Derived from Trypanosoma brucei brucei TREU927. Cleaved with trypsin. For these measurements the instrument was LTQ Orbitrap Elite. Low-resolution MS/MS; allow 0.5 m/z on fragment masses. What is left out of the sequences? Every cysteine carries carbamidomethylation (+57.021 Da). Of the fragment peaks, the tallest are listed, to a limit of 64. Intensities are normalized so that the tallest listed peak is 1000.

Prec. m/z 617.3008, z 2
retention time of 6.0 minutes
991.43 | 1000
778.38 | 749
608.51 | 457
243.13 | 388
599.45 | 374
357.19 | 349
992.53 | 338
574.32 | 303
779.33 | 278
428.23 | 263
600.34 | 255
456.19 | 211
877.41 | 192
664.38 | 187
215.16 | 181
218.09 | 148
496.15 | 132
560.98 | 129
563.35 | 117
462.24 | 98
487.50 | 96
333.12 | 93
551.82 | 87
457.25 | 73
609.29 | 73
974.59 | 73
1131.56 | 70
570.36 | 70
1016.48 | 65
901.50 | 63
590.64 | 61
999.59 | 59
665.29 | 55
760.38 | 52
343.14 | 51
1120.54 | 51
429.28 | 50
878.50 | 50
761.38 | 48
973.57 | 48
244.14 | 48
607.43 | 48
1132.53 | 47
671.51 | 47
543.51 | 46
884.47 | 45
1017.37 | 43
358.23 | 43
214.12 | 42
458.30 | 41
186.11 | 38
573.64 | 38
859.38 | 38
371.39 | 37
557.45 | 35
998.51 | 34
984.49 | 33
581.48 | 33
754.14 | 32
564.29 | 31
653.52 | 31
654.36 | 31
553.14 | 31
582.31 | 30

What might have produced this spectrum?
{"IENVNTTEDAK": "secure, 99%"}

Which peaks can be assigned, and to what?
{"215.16": "a2", "218.09": "y2", "243.13": "b2", "333.12": "y3", "357.19": "b3", "358.23": "b3 13C", "428.23": "a4", "456.19": "b4", "457.25": "b4 13C", "462.24": "y4", "487.50": "y9-H2O++", "496.15": "y9++", "551.82": "y10-H2O++", "560.98": "y10++", "563.35": "y5", "564.29": "y5 13C", "570.36": "b5", "608.51": "precursor-H2O++", "664.38": "y6", "665.29": "y6 13C", "760.38": "y7-H2O", "778.38": "y7", "779.33": "y7 13C", "859.38": "y8-H2O", "877.41": "y8", "878.50": "y8 13C", "884.47": "b8-NH3", "901.50": "b8", "991.43": "y9", "992.53": "y9 13C", "998.51": "b9-H2O", "1016.48": "b9", "1017.37": "b9 13C", "1120.54": "y10"}